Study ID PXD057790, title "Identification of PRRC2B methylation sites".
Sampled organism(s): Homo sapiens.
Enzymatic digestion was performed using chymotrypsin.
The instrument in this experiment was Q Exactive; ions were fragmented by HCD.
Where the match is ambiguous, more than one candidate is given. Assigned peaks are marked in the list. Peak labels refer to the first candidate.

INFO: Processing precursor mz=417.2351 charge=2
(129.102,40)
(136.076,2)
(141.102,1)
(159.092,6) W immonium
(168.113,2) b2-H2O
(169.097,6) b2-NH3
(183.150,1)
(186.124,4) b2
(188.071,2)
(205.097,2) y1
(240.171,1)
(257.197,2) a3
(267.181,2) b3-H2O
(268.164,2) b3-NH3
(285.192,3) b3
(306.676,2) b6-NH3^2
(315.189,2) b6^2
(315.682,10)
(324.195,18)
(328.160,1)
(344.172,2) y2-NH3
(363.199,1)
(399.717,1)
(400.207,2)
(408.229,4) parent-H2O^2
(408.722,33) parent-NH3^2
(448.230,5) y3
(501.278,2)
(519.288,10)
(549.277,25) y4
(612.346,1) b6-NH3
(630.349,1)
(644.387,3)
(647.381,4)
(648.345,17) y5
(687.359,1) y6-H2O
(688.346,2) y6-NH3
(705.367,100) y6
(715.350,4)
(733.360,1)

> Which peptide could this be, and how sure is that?
KGVTSRW (confident, 99%)

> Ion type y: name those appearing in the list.
y1, y3, y4, y5 and y6.